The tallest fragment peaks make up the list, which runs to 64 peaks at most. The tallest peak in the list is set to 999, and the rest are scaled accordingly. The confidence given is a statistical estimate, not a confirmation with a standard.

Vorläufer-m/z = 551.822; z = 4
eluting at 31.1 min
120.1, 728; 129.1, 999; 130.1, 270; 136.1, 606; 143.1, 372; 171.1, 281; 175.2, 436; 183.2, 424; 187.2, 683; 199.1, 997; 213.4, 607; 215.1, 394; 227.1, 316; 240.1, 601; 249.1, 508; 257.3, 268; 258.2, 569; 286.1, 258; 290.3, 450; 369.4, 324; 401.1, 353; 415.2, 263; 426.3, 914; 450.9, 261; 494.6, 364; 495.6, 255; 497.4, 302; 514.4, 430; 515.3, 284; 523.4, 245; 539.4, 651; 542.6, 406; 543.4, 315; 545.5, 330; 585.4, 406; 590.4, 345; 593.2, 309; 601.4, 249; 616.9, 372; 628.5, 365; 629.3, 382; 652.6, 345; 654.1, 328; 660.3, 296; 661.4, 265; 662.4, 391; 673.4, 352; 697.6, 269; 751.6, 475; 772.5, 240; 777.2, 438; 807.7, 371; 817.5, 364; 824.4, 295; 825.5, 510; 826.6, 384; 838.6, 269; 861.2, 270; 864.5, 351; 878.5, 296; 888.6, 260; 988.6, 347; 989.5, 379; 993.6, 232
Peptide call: IIEKEEIVEKEIVLIHNR
P(correct): 99%
Mods: none | Bond coverage: 11 of 17 | Protein match: Protein GrpE 1 (grpE1, P57340) | Protein positions: 51-68 | Observed mass: 2203.259 Da
What each peak is:
- a2, 199.1
- y3, 426.3
- y4, 539.4
- y6, 751.6
- b13++, 777.2
- y1, 175.2
- b9++, 542.6
- y16++, 989.5
- y7, 864.5
- y5, 652.6
- b2, 227.1
- y16+++, 660.3
- y14++, 861.2
- b7-NH3, 838.6
- y11+++, 450.9
- y8, 993.6

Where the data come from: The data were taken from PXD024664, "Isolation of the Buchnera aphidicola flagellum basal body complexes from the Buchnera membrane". The sample analysed here came from Buchnera aphidicola str. APS (Acyrthosiphon pisum). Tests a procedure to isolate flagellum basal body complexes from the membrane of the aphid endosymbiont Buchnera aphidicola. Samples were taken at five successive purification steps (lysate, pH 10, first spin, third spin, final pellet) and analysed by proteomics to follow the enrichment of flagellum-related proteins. Conditions of this sample: strain: APS (symbiont of Acyrthosiphon pisum); material: Buchnera cells isolated from pea aphids; host: Acyrthosiphon pisum line LSR1, 4th instar. Digestion: trypsin. Acquired on Orbitrap Fusion. Fragment tolerance: 0.5 m/z.